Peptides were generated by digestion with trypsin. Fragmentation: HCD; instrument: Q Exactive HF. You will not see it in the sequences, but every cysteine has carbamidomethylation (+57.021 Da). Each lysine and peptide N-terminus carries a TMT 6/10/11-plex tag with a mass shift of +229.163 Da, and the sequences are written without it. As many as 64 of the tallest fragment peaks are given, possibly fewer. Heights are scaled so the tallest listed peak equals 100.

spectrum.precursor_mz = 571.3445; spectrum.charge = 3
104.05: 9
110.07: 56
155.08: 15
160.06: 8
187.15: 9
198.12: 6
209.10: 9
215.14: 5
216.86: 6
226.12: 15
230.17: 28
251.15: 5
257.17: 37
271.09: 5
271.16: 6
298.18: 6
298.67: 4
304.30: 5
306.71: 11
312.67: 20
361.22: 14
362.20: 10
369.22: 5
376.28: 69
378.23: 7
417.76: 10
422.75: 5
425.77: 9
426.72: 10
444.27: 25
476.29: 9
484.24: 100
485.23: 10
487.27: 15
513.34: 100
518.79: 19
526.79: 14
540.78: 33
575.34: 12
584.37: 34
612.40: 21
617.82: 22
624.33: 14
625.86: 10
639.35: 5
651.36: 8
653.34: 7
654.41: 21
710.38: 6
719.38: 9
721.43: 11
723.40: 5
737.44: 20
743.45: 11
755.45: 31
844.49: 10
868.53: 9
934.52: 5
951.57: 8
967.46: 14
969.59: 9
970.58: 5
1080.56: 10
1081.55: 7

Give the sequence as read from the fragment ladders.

The uncharged mass of the precursor at m/z 571.3445 (3+) is 1711.012 Da.

The y ions, taken from the C-terminus, build up from water plus a proton (19.018):
y1 376.28: +357.26 = K(+229.16)
y2 513.34: +137.06 = H
y3 612.40: +99.06 = V
y4 743.45: +131.05 = M
y5 844.49: +101.04 = T
Spacing between the final y ion and MH+: 867.53 = a gap of unknown composition

From the N-terminus, the b series, with one proton (1.007) as its origin:
b2 444.27: +443.26 = perhaps D + V, after taking off the terminal +229.16 (order unknown)
b4 654.41: +210.14 = perhaps L/I + P (order unknown)
b5 755.45: +101.04 = T
b6 868.53: +113.08 = L/I
b7 969.59: +101.06 = T

Sequence with mass gaps: [443.26 Da][210.14 Da]TLTMVHK. Mass does not tell L from I, so L stands for either.

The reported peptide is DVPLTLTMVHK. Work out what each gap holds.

443.26 Da is [TMT6plex]-DV, whose residues add up to 443.258.
210.14 Da is PL, whose residues add up to 210.137.
The whole peptide comes to 1711.011 Da, against 1711.012 measured.

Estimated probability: 0.99
Fragment matches:
513.34	y2+
376.28	y1+
110.07	imm. H
257.17	y2++
755.45	b5+
230.17	tag ion
444.27	b2+
612.40	y3+
654.41	b4+
737.44	b5-H2O+
306.71	y3++
743.45	y4+
844.49	y5+
187.15	LT-CO internal
868.53	b6+
969.59	b7+
104.05	imm. M
951.57	b7-H2O+
422.75	y5++
215.14	LT internal